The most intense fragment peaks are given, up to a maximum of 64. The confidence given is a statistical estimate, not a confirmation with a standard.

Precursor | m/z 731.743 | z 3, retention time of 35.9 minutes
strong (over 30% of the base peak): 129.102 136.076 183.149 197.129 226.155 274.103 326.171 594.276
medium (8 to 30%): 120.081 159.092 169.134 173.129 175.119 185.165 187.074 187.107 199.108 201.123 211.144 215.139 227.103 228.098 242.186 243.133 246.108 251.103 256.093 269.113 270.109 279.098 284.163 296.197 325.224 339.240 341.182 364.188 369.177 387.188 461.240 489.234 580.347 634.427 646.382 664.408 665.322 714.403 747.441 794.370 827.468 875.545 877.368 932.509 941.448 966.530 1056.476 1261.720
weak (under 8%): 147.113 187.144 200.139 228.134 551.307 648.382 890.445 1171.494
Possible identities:
* DGTIKPKPEPVVPKIPIDYS (prob. 90%)
PTMs: none | Calculated monoisotopic mass: 2192.2093 Da | Bond coverage: 6 of 19 | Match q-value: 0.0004 | Protein: ATP citrate synthase (AA0117_g248, A0A177DSC4) | Protein positions: 357-376 | Residues the ladder does not order: D1-T3, K5-E9, P10-V12, P13-I15, P16-D18, Y19-S20
Marked peaks:
136.076,Imm-Y
246.108,a3
251.103,y2-H2O
256.093,b3-H2O
269.113,y2
274.103,b3
296.197,int. PVV
325.224,int. VPK
326.171,int. EPV
339.240,int. IKP
369.177,b4-H2O
387.188,b4
489.234,int. PIDY
594.276,y5
634.427,int. PVVPKI
932.509,y8
966.530,b9
1261.720,b12

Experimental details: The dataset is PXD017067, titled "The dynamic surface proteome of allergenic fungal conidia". The proteins had been digested by trypsin. Measured on Q Exactive.